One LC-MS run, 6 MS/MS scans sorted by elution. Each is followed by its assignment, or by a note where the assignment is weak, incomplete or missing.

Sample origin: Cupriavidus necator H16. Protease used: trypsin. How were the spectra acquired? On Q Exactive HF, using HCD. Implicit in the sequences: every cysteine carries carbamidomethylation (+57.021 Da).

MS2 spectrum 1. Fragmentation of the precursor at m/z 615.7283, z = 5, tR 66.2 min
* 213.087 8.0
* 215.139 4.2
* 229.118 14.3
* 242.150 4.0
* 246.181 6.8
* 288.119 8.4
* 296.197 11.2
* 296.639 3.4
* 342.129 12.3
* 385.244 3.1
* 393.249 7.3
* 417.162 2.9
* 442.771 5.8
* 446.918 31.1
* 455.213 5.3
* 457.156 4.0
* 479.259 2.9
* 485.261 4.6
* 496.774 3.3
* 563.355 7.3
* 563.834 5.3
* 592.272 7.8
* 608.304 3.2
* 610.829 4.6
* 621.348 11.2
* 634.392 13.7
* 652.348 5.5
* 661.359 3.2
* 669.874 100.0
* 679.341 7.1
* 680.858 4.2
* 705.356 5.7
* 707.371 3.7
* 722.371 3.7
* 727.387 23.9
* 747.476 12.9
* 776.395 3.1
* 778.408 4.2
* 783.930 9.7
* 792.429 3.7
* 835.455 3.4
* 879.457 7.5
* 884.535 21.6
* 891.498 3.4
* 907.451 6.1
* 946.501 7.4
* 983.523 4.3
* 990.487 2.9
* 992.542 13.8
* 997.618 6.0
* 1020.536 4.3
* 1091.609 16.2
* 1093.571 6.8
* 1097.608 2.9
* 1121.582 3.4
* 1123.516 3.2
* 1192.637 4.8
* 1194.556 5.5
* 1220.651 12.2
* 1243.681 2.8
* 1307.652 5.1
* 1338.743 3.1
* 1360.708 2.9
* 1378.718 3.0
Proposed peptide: VTIAEVEHIVETGELDPDEIHLAGIFVK at M+1 (secure, 99%)
Peaks accounted for:
* 213.087 8.0 <int DP>
* 215.139 4.2 <int TI>
* 229.118 14.3 <int EV>
* 242.150 4.0 <int LAG>
* 246.181 6.8 <y(2)>
* 288.119 8.4 <int ETG>
* 296.197 11.2 <b(3)-18>
* 296.639 3.4 <unassigned>
* 342.129 12.3 <int PDE>
* 385.244 3.1 <b(4)>
* 393.249 7.3 <y(3)>
* 417.162 2.9 <int ETGE>
* 442.771 5.8 <y(8)^2>
* 446.918 31.1 <y(12)^3>
* 455.213 5.3 <int ELDP>
* 457.156 4.0 <int DPDE>
* 479.259 2.9 <int VEHI>
* 485.261 4.6 <y(13)^3>
* 496.774 3.3 <b(9)^2>
* 563.355 7.3 <y(5)>
* 563.834 5.3 <y(10)^2>
* 592.272 7.8 <int PDEIH>
* 608.304 3.2 <unassigned>
* 610.829 4.6 <b(11)^2>
* 621.348 11.2 <y(11)^2>
* 634.392 13.7 <y(6)>
* 652.348 5.5 <b(12)-18^2>
* 661.359 3.2 <b(12)^2>
* 669.874 100.0 <y(12)^2>
* 679.341 7.1 <unassigned>
* 680.858 4.2 <b(13)-18^2>
* 705.356 5.7 <int PDEIHL>
* 707.371 3.7 <unassigned>
* 722.371 3.7 <unassigned>
* 727.387 23.9 <y(13)^2>
* 747.476 12.9 <y(7)>
* 776.395 3.1 <unassigned>
* 778.408 4.2 <unassigned>
* 783.930 9.7 <y(14)^2>
* 792.429 3.7 <unassigned>
* 835.455 3.4 <unassigned>
* 879.457 7.5 <b(8)>
* 884.535 21.6 <y(8)>
* 891.498 3.4 <unassigned>
* 907.451 6.1 <unassigned>
* 946.501 7.4 <unassigned>
* 983.523 4.3 <unassigned>
* 990.487 2.9 <unassigned>
* 992.542 13.8 <b(9)>
* 997.618 6.0 <y(9)>
* 1020.536 4.3 <unassigned>
* 1091.609 16.2 <b(10)>
* 1093.571 6.8 <unassigned>
* 1097.608 2.9 <unassigned>
* 1121.582 3.4 <unassigned>
* 1123.516 3.2 <unassigned>
* 1192.637 4.8 <unassigned>
* 1194.556 5.5 <unassigned>
* 1220.651 12.2 <b(11)>
* 1243.681 2.8 <unassigned>
* 1307.652 5.1 <unassigned>
* 1338.743 3.1 <y(12)>
* 1360.708 2.9 <b(13)-18>
* 1378.718 3.0 <b(13)>

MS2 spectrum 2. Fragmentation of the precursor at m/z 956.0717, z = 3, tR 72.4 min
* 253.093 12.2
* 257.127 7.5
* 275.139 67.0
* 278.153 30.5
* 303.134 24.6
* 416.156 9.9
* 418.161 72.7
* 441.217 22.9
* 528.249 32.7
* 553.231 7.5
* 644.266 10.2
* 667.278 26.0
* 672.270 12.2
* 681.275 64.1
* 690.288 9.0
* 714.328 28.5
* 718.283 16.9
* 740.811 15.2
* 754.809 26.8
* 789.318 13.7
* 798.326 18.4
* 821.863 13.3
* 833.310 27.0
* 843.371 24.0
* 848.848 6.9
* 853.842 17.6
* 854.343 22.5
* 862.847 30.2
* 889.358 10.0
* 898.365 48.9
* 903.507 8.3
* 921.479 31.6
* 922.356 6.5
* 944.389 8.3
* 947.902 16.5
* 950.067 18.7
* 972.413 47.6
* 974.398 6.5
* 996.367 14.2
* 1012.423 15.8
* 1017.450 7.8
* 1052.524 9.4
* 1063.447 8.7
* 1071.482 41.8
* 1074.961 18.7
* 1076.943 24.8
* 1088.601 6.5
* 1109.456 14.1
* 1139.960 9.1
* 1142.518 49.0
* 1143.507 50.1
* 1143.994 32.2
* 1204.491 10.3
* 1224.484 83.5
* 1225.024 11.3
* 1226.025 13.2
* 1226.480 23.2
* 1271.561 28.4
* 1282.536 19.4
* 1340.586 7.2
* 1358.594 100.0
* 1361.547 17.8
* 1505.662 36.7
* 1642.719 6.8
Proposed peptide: [+26.0157]-EFDYHDYLDHFSEAVEEWSYMK (favoured, 80%)
Peaks accounted for:
* 253.093 12.2 <int HD>
* 257.127 7.5 <unassigned>
* 275.139 67.0 <a(2)>
* 278.153 30.5 <y(2)>
* 303.134 24.6 <b(2)>
* 416.156 9.9 <int DYH>
* 418.161 72.7 <b(3)>
* 441.217 22.9 <y(3)>
* 528.249 32.7 <y(4)>
* 553.231 7.5 <unassigned>
* 644.266 10.2 <unassigned>
* 667.278 26.0 <unassigned>
* 672.270 12.2 <b(10)-18^2>
* 681.275 64.1 <b(10)^2>
* 690.288 9.0 <a(5)>
* 714.328 28.5 <y(5)>
* 718.283 16.9 <b(5)>
* 740.811 15.2 <unassigned>
* 754.809 26.8 <b(11)^2>
* 789.318 13.7 <b(12)-18^2>
* 798.326 18.4 <b(12)^2>
* 821.863 13.3 <y(13)^2>
* 833.310 27.0 <b(6)>
* 843.371 24.0 <y(6)>
* 848.848 6.9 <unassigned>
* 853.842 17.6 <b(13)-18^2>
* 854.343 22.5 <b(13)-18^2 isotope>
* 862.847 30.2 <b(13)^2>
* 889.358 10.0 <b(14)-18^2>
* 898.365 48.9 <b(14)^2>
* 903.507 8.3 <unassigned>
* 921.479 31.6 <unassigned>
* 922.356 6.5 <unassigned>
* 944.389 8.3 <unassigned>
* 947.902 16.5 <b(15)^2>
* 950.067 18.7 <p-18^3>
* 972.413 47.6 <y(7)>
* 974.398 6.5 <unassigned>
* 996.367 14.2 <b(7)>
* 1012.423 15.8 <b(16)^2>
* 1017.450 7.8 <y(16)^2>
* 1052.524 9.4 <unassigned>
* 1063.447 8.7 <unassigned>
* 1071.482 41.8 <y(8)>
* 1074.961 18.7 <y(17)^2>
* 1076.943 24.8 <b(17)^2>
* 1088.601 6.5 <unassigned>
* 1109.456 14.1 <b(8)>
* 1139.960 9.1 <unassigned>
* 1142.518 49.0 <y(9)>
* 1143.507 50.1 <unassigned>
* 1143.994 32.2 <unassigned>
* 1204.491 10.3 <b(19)-18^2>
* 1224.484 83.5 <b(9)>
* 1225.024 11.3 <y(19)^2>
* 1226.025 13.2 <unassigned>
* 1226.480 23.2 <unassigned>
* 1271.561 28.4 <y(10)>
* 1282.536 19.4 <y(20)^2>
* 1340.586 7.2 <y(11)-18>
* 1358.594 100.0 <y(11)>
* 1361.547 17.8 <b(10)>
* 1505.662 36.7 <y(12)>
* 1642.719 6.8 <y(13)>

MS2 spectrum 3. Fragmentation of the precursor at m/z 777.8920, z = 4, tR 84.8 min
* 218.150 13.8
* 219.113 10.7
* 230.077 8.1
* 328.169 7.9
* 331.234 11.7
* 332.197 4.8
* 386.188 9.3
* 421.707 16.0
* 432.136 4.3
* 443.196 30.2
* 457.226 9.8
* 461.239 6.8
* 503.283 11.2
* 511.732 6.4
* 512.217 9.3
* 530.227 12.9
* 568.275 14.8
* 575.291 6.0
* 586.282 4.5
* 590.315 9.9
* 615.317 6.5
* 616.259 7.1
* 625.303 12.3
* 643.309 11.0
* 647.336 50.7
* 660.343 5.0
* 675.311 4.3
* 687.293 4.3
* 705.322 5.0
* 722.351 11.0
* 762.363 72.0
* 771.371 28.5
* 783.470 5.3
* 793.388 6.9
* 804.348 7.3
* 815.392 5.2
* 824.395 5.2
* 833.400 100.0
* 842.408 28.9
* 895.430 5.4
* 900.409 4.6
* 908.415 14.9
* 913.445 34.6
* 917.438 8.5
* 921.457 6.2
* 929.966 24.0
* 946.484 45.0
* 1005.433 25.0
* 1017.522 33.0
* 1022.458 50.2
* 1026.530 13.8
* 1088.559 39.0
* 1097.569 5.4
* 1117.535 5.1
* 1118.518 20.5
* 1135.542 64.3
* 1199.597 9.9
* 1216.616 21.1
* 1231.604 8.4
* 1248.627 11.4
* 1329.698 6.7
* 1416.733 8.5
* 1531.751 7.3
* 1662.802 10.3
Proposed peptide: FAIENFADNLLPVMDSLQAALADGSGDIAK at M+2 (secure, 99%)
Peaks accounted for:
* 218.150 13.8 <y(2)>
* 219.113 10.7 <b(2)>
* 230.077 8.1 <int DN>
* 328.169 7.9 <int PVM>
* 331.234 11.7 <y(3)>
* 332.197 4.8 <b(3)>
* 386.188 9.3 <unassigned>
* 421.707 16.0 <unassigned>
* 432.136 4.3 <unassigned>
* 443.196 30.2 <int PVMD>
* 457.226 9.8 <unassigned>
* 461.239 6.8 <b(4)>
* 503.283 11.2 <y(5)>
* 511.732 6.4 <unassigned>
* 512.217 9.3 <unassigned>
* 530.227 12.9 <int PVMDS>
* 568.275 14.8 <unassigned>
* 575.291 6.0 <unassigned>
* 586.282 4.5 <unassigned>
* 590.315 9.9 <y(6)>
* 615.317 6.5 <unassigned>
* 616.259 7.1 <unassigned>
* 625.303 12.3 <unassigned>
* 643.309 11.0 <int PVMDSL>
* 647.336 50.7 <y(7)>
* 660.343 5.0 <unassigned>
* 675.311 4.3 <unassigned>
* 687.293 4.3 <unassigned>
* 705.322 5.0 <b(6)-17>
* 722.351 11.0 <b(6)>
* 762.363 72.0 <y(8)>
* 771.371 28.5 <unassigned>
* 783.470 5.3 <unassigned>
* 793.388 6.9 <b(7)>
* 804.348 7.3 <unassigned>
* 815.392 5.2 <y(9)-18>
* 824.395 5.2 <unassigned>
* 833.400 100.0 <y(9)>
* 842.408 28.9 <unassigned>
* 895.430 5.4 <unassigned>
* 900.409 4.6 <unassigned>
* 908.415 14.9 <b(8)>
* 913.445 34.6 <unassigned>
* 917.438 8.5 <unassigned>
* 921.457 6.2 <y(19)-17^2>
* 929.966 24.0 <y(19)^2>
* 946.484 45.0 <y(10)>
* 1005.433 25.0 <b(9)-17>
* 1017.522 33.0 <y(11)>
* 1022.458 50.2 <b(9)>
* 1026.530 13.8 <unassigned>
* 1088.559 39.0 <y(12)>
* 1097.569 5.4 <unassigned>
* 1117.535 5.1 <b(10)-18>
* 1118.518 20.5 <b(10)-17>
* 1135.542 64.3 <b(10)>
* 1199.597 9.9 <y(13)-17>
* 1216.616 21.1 <y(13)>
* 1231.604 8.4 <b(11)-17>
* 1248.627 11.4 <b(11)>
* 1329.698 6.7 <y(14)>
* 1416.733 8.5 <y(15)>
* 1531.751 7.3 <y(16)>
* 1662.802 10.3 <y(17)>

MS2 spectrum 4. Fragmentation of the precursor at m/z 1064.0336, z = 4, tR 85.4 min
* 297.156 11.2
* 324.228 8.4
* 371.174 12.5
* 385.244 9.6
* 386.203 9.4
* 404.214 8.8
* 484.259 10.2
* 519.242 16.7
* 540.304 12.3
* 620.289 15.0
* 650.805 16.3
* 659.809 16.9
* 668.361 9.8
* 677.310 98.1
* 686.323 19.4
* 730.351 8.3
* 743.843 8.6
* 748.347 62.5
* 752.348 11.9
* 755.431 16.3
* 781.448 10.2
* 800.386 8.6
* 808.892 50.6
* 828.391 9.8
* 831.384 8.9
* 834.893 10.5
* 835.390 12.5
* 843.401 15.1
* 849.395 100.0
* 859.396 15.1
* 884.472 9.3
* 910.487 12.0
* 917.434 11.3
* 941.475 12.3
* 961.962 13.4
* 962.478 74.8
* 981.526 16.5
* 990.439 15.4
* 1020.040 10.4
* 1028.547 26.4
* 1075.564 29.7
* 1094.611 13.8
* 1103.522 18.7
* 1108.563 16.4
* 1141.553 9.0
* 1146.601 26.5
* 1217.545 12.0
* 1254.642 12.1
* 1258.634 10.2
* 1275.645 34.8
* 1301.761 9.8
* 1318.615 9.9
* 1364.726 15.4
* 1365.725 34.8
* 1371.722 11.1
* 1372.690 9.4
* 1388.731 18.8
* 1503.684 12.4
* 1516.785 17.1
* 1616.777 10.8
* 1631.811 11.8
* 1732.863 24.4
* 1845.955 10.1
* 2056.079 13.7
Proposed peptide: LVATACNEMLNTANLSFALCPLLTDGAIEALLTAGTDEQK at M+3 (secure, 99%)
Peaks accounted for:
* 297.156 11.2 <unassigned>
* 324.228 8.4 <int PLL>
* 371.174 12.5 <int LCP>
* 385.244 9.6 <b(4)>
* 386.203 9.4 <y(3)-18>
* 404.214 8.8 <y(3)>
* 484.259 10.2 <int LCPL>
* 519.242 16.7 <y(4)>
* 540.304 12.3 <int PLLTD>
* 620.289 15.0 <y(5)>
* 650.805 16.3 <unassigned>
* 659.809 16.9 <unassigned>
* 668.361 9.8 <unassigned>
* 677.310 98.1 <y(6)>
* 686.323 19.4 <unassigned>
* 730.351 8.3 <b(7)>
* 743.843 8.6 <unassigned>
* 748.347 62.5 <y(7)>
* 752.348 11.9 <unassigned>
* 755.431 16.3 <unassigned>
* 781.448 10.2 <unassigned>
* 800.386 8.6 <unassigned>
* 808.892 50.6 <unassigned>
* 828.391 9.8 <unassigned>
* 831.384 8.9 <y(8)-18>
* 834.893 10.5 <unassigned>
* 835.390 12.5 <unassigned>
* 843.401 15.1 <unassigned>
* 849.395 100.0 <y(8)>
* 859.396 15.1 <b(8)>
* 884.472 9.3 <unassigned>
* 910.487 12.0 <unassigned>
* 917.434 11.3 <unassigned>
* 941.475 12.3 <unassigned>
* 961.962 13.4 <unassigned>
* 962.478 74.8 <y(9)>
* 981.526 16.5 <unassigned>
* 990.439 15.4 <b(9)>
* 1020.040 10.4 <y(20)-17^2>
* 1028.547 26.4 <y(20)^2>
* 1075.564 29.7 <y(10)>
* 1094.611 13.8 <unassigned>
* 1103.522 18.7 <b(10)>
* 1108.563 16.4 <y(21)^2>
* 1141.553 9.0 <unassigned>
* 1146.601 26.5 <y(11)>
* 1217.545 12.0 <unassigned>
* 1254.642 12.1 <unassigned>
* 1258.634 10.2 <unassigned>
* 1275.645 34.8 <y(12)>
* 1301.761 9.8 <unassigned>
* 1318.615 9.9 <b(12)>
* 1364.726 15.4 <unassigned>
* 1365.725 34.8 <unassigned>
* 1371.722 11.1 <unassigned>
* 1372.690 9.4 <unassigned>
* 1388.731 18.8 <y(13)>
* 1503.684 12.4 <b(14)>
* 1516.785 17.1 <y(15)>
* 1616.777 10.8 <b(15)>
* 1631.811 11.8 <y(16)>
* 1732.863 24.4 <y(17)>
* 1845.955 10.1 <y(18)>
* 2056.079 13.7 <y(20)>

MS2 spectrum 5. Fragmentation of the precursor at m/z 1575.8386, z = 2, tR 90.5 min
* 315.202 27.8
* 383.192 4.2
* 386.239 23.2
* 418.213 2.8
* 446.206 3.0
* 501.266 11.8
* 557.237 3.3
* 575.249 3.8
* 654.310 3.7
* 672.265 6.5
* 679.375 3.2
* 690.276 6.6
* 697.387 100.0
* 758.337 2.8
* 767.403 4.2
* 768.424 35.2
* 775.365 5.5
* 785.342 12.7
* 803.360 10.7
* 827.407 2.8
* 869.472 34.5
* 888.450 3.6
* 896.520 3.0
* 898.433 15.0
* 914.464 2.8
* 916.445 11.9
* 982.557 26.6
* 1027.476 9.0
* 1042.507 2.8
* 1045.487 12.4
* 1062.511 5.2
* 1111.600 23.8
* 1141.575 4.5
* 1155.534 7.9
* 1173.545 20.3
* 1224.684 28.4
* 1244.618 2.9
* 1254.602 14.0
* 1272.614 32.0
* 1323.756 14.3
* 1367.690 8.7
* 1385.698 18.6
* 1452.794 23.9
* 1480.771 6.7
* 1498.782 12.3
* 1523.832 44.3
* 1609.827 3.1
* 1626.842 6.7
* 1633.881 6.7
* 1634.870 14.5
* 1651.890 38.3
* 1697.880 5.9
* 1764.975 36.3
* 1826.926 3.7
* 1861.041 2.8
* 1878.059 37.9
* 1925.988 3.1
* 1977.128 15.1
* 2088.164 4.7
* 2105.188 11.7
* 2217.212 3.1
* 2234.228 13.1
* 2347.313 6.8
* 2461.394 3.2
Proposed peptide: MGTGVEDLLEQVLLQAEVLELTAPVDAPAK at M+1 (secure, 98%)
Peaks accounted for:
* 315.202 27.8 <y(3)>
* 383.192 4.2 <int APVD>
* 386.239 23.2 <y(4)>
* 418.213 2.8 <a(5)>
* 446.206 3.0 <b(5)>
* 501.266 11.8 <y(5)>
* 557.237 3.3 <b(6)-18>
* 575.249 3.8 <b(6)>
* 654.310 3.7 <unassigned>
* 672.265 6.5 <b(7)-18>
* 679.375 3.2 <y(7)-18>
* 690.276 6.6 <b(7)>
* 697.387 100.0 <y(7)>
* 758.337 2.8 <unassigned>
* 767.403 4.2 <unassigned>
* 768.424 35.2 <y(8)>
* 775.365 5.5 <a(8)>
* 785.342 12.7 <b(8)-18>
* 803.360 10.7 <b(8)>
* 827.407 2.8 <unassigned>
* 869.472 34.5 <y(9)>
* 888.450 3.6 <a(9)>
* 896.520 3.0 <unassigned>
* 898.433 15.0 <b(9)-18>
* 914.464 2.8 <unassigned>
* 916.445 11.9 <b(9)>
* 982.557 26.6 <y(10)>
* 1027.476 9.0 <b(10)-18>
* 1042.507 2.8 <unassigned>
* 1045.487 12.4 <b(10)>
* 1062.511 5.2 <unassigned>
* 1111.600 23.8 <y(11)>
* 1141.575 4.5 <unassigned>
* 1155.534 7.9 <b(11)-18>
* 1173.545 20.3 <b(11)>
* 1224.684 28.4 <y(12)>
* 1244.618 2.9 <a(12)>
* 1254.602 14.0 <b(12)-18>
* 1272.614 32.0 <b(12)>
* 1323.756 14.3 <y(13)>
* 1367.690 8.7 <b(13)-18>
* 1385.698 18.6 <b(13)>
* 1452.794 23.9 <y(14)>
* 1480.771 6.7 <b(14)-18>
* 1498.782 12.3 <b(14)>
* 1523.832 44.3 <y(15)>
* 1609.827 3.1 <b(15)-17>
* 1626.842 6.7 <b(15)>
* 1633.881 6.7 <y(16)-18>
* 1634.870 14.5 <y(16)-17>
* 1651.890 38.3 <y(16)>
* 1697.880 5.9 <b(16)>
* 1764.975 36.3 <y(17)>
* 1826.926 3.7 <b(17)>
* 1861.041 2.8 <y(18)-17>
* 1878.059 37.9 <y(18)>
* 1925.988 3.1 <b(18)>
* 1977.128 15.1 <y(19)>
* 2088.164 4.7 <y(20)-17>
* 2105.188 11.7 <y(20)>
* 2217.212 3.1 <y(21)-17>
* 2234.228 13.1 <y(21)>
* 2347.313 6.8 <y(22)>
* 2461.394 3.2 <unassigned>

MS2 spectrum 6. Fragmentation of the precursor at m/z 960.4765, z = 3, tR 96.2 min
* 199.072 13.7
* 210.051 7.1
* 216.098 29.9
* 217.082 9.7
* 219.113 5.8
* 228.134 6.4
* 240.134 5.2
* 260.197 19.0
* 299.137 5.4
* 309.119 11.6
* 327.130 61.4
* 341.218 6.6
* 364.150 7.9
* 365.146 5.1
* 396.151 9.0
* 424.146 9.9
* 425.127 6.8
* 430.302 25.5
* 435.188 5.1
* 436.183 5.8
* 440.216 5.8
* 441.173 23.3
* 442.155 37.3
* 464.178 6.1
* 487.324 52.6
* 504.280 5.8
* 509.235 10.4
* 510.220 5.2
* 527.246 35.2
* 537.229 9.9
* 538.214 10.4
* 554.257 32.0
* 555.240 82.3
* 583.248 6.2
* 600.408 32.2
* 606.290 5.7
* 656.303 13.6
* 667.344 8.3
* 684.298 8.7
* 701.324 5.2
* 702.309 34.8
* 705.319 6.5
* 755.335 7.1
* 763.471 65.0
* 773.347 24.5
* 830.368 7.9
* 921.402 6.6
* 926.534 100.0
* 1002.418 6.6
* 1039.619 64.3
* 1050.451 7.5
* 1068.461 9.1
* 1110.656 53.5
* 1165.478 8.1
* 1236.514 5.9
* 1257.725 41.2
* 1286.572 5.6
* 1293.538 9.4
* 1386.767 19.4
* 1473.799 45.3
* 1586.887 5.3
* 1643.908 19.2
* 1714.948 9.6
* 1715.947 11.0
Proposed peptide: not identified